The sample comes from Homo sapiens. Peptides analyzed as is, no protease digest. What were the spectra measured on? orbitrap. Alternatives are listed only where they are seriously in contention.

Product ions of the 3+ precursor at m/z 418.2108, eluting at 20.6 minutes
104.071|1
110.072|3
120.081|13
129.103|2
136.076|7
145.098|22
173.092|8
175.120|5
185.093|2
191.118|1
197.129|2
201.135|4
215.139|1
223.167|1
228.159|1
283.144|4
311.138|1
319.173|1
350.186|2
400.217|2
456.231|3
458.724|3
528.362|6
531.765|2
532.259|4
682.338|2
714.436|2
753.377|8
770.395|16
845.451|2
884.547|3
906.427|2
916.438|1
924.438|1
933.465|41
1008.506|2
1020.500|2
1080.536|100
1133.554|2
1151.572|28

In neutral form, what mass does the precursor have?
Computed: 1251.611 Da. Method: (m/z − 1.00728) × 3.

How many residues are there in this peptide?
Its length is 11 residues.

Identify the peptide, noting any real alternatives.
1) TAFYASRHSGR, 0.99

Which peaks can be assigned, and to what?
1080.536 y9, 933.465 y8, 1151.572 y10, 145.098 a2, 770.395 y7, 120.081 immonium F, 173.092 b2, 753.377 y7-NH3, 136.076 immonium Y, 175.120 y1, 283.144 FY-CO internal, 532.259 y9-NH3++, 110.072 immonium H, 456.231 y4, 458.724 b8-H2O++, 531.765 y9-H2O++, 682.338 y6-NH3, 350.186 y6++, 1133.554 y10-H2O, 311.138 FY internal, 916.438 b8-H2O, 319.173 y3